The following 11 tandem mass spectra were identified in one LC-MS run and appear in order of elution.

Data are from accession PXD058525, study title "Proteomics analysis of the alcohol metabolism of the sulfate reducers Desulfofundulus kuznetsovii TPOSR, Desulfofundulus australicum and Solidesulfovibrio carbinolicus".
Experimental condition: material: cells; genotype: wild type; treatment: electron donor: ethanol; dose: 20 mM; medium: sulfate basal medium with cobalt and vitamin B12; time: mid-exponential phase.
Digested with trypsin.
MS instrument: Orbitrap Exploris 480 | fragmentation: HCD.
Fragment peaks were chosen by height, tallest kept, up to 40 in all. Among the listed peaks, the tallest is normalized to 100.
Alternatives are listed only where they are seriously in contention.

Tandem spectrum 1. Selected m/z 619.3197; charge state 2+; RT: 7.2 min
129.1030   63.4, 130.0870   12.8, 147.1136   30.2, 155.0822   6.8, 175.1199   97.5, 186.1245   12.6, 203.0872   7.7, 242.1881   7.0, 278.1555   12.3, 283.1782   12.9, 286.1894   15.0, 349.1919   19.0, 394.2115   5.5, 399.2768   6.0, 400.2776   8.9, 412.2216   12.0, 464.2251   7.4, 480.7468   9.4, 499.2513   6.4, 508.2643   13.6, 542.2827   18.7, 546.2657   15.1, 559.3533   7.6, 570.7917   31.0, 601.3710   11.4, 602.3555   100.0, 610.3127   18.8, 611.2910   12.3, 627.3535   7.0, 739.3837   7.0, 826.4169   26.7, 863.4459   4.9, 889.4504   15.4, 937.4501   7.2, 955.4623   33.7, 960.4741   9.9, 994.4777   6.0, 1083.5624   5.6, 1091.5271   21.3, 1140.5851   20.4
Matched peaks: 129.1030: y1-H2O+, 130.0870: y1-NH3+, 147.1136: y1+, 155.0822: b2+, 186.1245: internal GK, 203.0872: internal AM, 278.1555: y2+, 283.1782: b3+, 349.1919: y3+, 394.2115: b4-H2O+, 412.2216: b4+, 464.2251: y4+, 480.7468: b9++, 499.2513: b5+, 542.2827: y9++, 546.2657: b10++, 570.7917: y10++, 610.3127: prec-H2O++, 611.2910: y5+, 627.3535: b6+, 739.3837: y6+, 826.4169: y7+, 889.4504: b8+, 937.4501: y8-H2O+, 955.4623: y8+, 960.4741: b9+, 1083.5624: y9+, 1091.5271: b10+, 1140.5851: y10+
Match: PGKESKFDAMK
Probability correct: 0.99

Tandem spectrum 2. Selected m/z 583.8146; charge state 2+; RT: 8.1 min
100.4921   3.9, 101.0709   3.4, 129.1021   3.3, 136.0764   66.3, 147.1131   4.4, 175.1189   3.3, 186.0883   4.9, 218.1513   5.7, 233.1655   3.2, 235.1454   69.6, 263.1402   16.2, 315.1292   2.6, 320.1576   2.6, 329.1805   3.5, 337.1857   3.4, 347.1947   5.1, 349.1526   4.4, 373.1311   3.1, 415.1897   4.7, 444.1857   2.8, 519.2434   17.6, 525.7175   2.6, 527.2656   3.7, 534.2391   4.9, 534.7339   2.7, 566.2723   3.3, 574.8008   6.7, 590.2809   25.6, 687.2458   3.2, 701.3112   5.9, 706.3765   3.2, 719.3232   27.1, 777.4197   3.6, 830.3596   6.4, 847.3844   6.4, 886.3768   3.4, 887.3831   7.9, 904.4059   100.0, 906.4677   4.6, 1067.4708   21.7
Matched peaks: 175.1189: y1+, 233.1655: a2+, 527.2656: y10++, 574.8008: prec-H2O++, 706.3765: y7+, 777.4197: b7+, 906.4677: y9+
Match: IFEASKTSAGR
Probability correct: 0.90
Probably mixed in: VYGQEAGDEAK (2+), giving 147.1131: y1+, 218.1513: y2+, 263.1402: b2+, 320.1576: b3+, 347.1947: y3+, 519.2434: y5+, 590.2809: y6+, 719.3232: y7+, 847.3844: y8+, 904.4059: y9+, 1067.4708: y10+

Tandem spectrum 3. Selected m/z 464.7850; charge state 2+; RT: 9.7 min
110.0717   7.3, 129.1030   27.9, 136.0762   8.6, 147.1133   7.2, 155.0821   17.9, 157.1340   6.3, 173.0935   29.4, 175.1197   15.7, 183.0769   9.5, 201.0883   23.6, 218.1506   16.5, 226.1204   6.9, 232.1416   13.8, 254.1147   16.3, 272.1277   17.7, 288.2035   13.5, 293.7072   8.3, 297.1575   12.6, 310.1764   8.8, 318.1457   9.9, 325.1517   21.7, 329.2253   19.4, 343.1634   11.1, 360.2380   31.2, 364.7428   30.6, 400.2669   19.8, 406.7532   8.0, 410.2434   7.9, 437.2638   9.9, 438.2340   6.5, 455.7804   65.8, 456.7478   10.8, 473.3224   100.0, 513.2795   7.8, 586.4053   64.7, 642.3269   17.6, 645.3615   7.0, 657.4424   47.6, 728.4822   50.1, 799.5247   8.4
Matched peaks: 173.0935: a2+, 175.1197: y1+, 183.0769: b2-H2O+, 201.0883: b2+, 232.1416: y2+, 254.1147: b3-H2O+, 272.1277: b3+, 293.7072: y5++, 325.1517: b4-H2O+, 329.2253: y6++, 343.1634: b4+, 360.2380: y3+, 364.7428: y7++, 400.2669: y8++, 438.2340: b5-H2O+, 455.7804: prec-H2O++, 473.3224: y4+, 586.4053: y5+, 657.4424: y6+, 728.4822: y7+, 799.5247: y8+
Match: EAAAILKGR
Probability correct: 0.99

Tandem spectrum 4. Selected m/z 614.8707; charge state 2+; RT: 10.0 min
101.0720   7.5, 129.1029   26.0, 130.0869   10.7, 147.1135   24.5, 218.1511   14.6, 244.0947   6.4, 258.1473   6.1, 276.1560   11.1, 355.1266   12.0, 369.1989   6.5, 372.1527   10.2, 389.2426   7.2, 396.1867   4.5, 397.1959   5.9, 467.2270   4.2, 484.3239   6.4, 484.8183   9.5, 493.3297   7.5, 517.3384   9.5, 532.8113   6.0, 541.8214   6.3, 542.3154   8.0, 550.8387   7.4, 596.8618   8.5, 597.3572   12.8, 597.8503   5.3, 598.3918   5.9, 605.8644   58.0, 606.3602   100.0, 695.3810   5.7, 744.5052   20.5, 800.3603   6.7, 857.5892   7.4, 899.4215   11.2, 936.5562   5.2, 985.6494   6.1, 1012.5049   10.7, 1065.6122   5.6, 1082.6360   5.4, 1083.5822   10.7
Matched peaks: 101.0720: a1+, 129.1029: y1-H2O+, 130.0869: y1-NH3+, 147.1135: y1+, 244.0947: b2+, 258.1473: y2-H2O+, 276.1560: y2+, 355.1266: b3-NH3+, 372.1527: b3+, 389.2426: y3+, 467.2270: b4-H2O+, 484.3239: y8-H2O++, 484.8183: y8-NH3++, 493.3297: y8++, 517.3384: y4+, 532.8113: b9-H2O++, 541.8214: b9++, 550.8387: y9++, 598.3918: y5-H2O+, 605.8644: prec-H2O++, 606.3602: prec-NH3++, 695.3810: b6-NH3+, 744.5052: y6+, 857.5892: y7+, 936.5562: b8-NH3+, 985.6494: y8+, 1065.6122: b9-NH3+, 1082.6360: b9+
Match: QDQIKVKLEK
Probability correct: 0.99

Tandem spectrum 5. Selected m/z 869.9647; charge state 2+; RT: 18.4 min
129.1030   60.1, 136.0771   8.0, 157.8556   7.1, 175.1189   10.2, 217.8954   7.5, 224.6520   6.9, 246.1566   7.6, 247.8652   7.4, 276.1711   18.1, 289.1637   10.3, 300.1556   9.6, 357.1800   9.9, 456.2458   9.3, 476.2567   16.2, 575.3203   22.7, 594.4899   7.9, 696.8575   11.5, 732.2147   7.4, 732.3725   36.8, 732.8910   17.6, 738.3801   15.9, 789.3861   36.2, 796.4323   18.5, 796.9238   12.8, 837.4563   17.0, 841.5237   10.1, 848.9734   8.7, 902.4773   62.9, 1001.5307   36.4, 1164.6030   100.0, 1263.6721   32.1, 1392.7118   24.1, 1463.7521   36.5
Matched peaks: 136.0771: imm(Y), 175.1189: y1+, 276.1711: b2+, 289.1637: y3+, 300.1556: internal AEV, 476.2567: b4+, 575.3203: b5+, 696.8575: y12++, 732.3725: y13++, 738.3801: b6+, 789.3861: y7+, 796.4323: y14++, 837.4563: b7+, 902.4773: y8+, 1001.5307: y9+, 1164.6030: y10+, 1263.6721: y11+, 1392.7118: y12+, 1463.7521: y13+
Match: FKAEVYVLNKEEGGR
Probability correct: 0.99

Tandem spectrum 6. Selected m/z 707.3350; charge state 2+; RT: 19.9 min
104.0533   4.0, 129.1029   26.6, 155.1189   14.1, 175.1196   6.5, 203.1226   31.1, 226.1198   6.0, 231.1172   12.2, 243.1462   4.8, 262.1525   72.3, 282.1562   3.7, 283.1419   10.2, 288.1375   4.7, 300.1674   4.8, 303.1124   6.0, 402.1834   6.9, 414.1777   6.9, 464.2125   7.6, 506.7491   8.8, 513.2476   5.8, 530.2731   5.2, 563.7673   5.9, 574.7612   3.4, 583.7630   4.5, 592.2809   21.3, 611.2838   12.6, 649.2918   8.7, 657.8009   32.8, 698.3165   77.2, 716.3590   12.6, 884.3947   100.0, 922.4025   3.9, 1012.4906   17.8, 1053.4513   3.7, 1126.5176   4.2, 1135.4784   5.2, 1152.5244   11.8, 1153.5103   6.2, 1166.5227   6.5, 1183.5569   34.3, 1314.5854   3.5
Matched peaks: 104.0533: imm(M), 175.1196: y1+, 203.1226: a2+, 231.1172: b2+, 243.1462: internal NK, 262.1525: y2+, 288.1375: b3+, 300.1674: internal GNK, 303.1124: internal MGN, 402.1834: b4+, 464.2125: y4+, 506.7491: y8++, 513.2476: b5-NH3+, 530.2731: b5+, 563.7673: y9++, 583.7630: y10-NH3++, 592.2809: y10++, 611.2838: y5+, 649.2918: y11-NH3++, 657.8009: y11++, 698.3165: y6+, 716.3590: b6+, 884.3947: y7+, 1012.4906: y8+, 1152.5244: b10+, 1166.5227: y10-NH3+, 1183.5569: y10+, 1314.5854: y11+
Match: VMGNKWSFSDSR
Probability correct: 0.99

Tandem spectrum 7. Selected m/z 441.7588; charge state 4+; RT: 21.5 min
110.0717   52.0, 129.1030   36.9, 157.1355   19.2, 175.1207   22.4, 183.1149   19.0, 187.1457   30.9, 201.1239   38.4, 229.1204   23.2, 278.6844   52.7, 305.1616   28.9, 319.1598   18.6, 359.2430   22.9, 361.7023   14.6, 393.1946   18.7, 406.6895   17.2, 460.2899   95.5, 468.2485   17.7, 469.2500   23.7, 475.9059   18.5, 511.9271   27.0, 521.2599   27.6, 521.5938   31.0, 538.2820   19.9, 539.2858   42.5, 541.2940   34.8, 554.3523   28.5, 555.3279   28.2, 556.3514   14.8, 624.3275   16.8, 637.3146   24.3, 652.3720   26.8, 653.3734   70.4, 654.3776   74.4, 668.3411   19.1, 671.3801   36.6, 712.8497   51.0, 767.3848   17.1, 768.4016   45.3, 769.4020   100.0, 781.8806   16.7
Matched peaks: 129.1030: y1-H2O+, 201.1239: a2+, 229.1204: b2+, 278.6844: y5++, 554.3523: y10++, 653.3734: y6-H2O+
Match: LDNGEKPLLLDVRGPK
Probability correct: 0.90

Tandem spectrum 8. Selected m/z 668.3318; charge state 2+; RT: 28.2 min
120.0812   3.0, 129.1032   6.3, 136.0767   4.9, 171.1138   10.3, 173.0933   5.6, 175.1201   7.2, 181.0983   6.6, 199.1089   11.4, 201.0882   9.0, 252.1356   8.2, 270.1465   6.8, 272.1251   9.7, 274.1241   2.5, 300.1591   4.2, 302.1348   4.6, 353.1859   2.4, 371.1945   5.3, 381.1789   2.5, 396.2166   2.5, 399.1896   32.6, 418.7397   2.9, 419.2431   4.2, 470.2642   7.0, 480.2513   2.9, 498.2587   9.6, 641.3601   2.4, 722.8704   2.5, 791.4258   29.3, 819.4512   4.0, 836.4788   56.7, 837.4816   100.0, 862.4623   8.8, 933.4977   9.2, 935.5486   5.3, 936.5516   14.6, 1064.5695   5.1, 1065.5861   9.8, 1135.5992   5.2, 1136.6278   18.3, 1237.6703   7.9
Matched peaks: 120.0812: imm(F), 173.0933: a2+, 175.1201: y1+, 201.0882: b2+, 272.1251: b3+, 396.2166: y7++, 791.4258: y7+, 862.4623: y8+, 933.4977: y9+
Match: AEAMAAPGFFPAR
Probability correct: 0.99

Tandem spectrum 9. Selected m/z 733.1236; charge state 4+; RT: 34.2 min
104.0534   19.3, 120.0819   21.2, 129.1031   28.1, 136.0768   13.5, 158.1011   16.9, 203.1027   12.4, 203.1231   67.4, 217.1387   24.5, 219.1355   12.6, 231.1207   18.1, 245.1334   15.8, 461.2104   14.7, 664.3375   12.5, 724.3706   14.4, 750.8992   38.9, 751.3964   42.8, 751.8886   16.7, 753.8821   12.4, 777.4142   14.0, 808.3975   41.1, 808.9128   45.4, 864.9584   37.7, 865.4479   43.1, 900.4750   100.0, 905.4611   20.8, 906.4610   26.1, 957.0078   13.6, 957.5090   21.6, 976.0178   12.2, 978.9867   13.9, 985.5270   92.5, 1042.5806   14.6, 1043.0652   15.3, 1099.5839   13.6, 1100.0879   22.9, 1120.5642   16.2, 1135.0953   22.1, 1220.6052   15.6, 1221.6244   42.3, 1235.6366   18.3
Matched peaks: 104.0534: imm(M), 203.1231: a2+, 231.1207: b2+, 461.2104: b4+, 750.8992: y14++, 751.3964: y14++ M+1, 864.9584: y16++, 900.4750: y17++, 957.0078: y18++, 957.5090: y18++ M+1, 985.5270: y19++, 1099.5839: y21++, 1100.0879: y21++ M+1, 1135.0953: y22++
Match: MVTEAEADIGIALDGDADRVIVADEKGR
Probability correct: 0.90

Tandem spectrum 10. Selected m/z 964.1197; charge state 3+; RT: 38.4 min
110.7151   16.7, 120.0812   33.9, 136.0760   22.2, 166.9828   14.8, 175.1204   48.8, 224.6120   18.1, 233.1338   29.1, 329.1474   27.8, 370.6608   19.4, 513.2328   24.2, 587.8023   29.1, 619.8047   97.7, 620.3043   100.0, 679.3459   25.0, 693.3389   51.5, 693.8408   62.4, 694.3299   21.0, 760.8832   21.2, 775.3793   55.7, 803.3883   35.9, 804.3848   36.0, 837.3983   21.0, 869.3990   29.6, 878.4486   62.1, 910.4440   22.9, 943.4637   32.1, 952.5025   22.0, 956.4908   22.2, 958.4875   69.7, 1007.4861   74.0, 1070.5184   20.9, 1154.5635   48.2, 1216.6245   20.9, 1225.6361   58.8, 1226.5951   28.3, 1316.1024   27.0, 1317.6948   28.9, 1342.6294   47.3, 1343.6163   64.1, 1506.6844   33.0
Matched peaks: 120.0812: imm(F), 136.0760: imm(Y), 175.1204: y1+, 233.1338: a2+, 329.1474: internal EAQ, 619.8047: b12++, 620.3043: b12++ M+1, 679.3459: y5+, 693.3389: b13++, 693.8408: b13++ M+1, 803.3883: b15++, 878.4486: y7+, 910.4440: b8+, 1007.4861: y8+, 1154.5635: y9+, 1342.6294: y11+
Match: M(+15.99)IIGRDHAGVGDFYGMFEAQEIFDR
Probability correct: 0.90

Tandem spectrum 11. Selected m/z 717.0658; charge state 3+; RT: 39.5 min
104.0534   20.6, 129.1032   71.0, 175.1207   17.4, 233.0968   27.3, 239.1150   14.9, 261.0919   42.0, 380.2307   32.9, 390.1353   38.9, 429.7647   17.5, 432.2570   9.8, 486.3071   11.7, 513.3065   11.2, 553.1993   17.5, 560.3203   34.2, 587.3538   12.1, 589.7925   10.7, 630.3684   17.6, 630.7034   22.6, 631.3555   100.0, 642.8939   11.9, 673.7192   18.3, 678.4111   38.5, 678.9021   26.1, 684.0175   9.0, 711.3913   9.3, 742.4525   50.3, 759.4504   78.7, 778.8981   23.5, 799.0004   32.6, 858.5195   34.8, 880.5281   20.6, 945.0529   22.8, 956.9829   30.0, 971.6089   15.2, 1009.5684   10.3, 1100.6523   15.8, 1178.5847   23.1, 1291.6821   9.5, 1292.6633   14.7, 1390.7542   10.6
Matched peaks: 104.0534: imm(M), 175.1207: y1+, 233.0968: a2+, 261.0919: b2+, 380.2307: y7++, 390.1353: b3+, 429.7647: y8++, 432.2570: y4+, 486.3071: y9++, 553.1993: b4+, 560.3203: y5+, 587.3538: y16+++, 589.7925: b10++, 630.3684: y17+++, 630.7034: y17+++ M+1, 631.3555: y6+, 642.8939: y12++, 678.4111: y13++, 711.3913: prec-NH3+++, 742.4525: y14++, 759.4504: y7+, 799.0004: y15++, 858.5195: y8+, 880.5281: y16++, 945.0529: y17++, 971.6089: y9+, 1009.5684: y18++, 1100.6523: y10+, 1178.5847: b10+, 1291.6821: b11+, 1390.7542: b12+
Match: MEEYLKAALEIVKAQASVR
Probability correct: 0.99